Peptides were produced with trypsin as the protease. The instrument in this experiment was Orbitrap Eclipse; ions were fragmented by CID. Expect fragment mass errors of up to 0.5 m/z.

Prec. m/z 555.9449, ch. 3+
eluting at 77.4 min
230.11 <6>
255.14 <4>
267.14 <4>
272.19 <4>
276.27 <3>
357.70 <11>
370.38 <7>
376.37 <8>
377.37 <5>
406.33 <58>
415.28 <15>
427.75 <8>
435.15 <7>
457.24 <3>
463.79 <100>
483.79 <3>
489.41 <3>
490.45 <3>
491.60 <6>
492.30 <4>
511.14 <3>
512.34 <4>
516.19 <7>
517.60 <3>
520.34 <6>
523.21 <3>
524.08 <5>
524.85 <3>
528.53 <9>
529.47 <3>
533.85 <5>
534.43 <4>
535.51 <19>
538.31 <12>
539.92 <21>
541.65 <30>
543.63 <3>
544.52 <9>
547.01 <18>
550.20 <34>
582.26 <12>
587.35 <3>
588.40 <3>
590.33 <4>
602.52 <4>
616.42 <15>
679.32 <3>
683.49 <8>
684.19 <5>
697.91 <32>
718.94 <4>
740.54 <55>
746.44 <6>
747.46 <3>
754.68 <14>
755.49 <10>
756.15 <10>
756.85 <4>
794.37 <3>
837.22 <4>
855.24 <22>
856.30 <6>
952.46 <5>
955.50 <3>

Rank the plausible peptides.
[TMT6plex]-FRYDDGTFYPR
How sure: 99%

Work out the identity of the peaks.
m/z 463.79: b_5(2+)
m/z 406.33: b_4(2+)
m/z 740.54: y_6
m/z 550.20: precursor-18(3+)
m/z 697.91: b_9(2+)
m/z 855.24: y_7
m/z 616.42: b_8(2+)
m/z 582.26: y_4
m/z 683.49: y_5
m/z 435.15: y_3
m/z 746.44: b_10(2+)
m/z 856.30: y_7+i
m/z 272.19: y_2
m/z 492.30: b_6(2+)

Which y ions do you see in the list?
y2, y3, y4, y5, y6 and y7.

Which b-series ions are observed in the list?
b4, b5, b6, b8, b9 and b10.